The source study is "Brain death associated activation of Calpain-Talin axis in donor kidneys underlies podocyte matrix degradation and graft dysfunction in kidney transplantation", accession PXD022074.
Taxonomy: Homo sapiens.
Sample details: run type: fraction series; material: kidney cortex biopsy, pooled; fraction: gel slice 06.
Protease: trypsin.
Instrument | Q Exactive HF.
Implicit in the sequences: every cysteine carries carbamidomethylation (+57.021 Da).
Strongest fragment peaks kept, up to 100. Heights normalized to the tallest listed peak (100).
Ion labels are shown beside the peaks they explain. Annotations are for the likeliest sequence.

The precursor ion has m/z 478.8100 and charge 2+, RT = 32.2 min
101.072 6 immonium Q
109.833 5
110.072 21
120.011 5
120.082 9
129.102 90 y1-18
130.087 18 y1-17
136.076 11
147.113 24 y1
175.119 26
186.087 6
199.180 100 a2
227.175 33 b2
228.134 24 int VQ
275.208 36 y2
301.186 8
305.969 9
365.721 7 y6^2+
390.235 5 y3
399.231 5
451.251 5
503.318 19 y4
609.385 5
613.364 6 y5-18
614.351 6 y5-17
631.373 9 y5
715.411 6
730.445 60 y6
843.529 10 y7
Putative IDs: {"LIVQLDKK": "very strong"}
Mods: none | Formula: C44H81N11O12 | Calculated mass: 955.6066 Da | Explained intensity: 79% | Measured neutral mass: 955.605 Da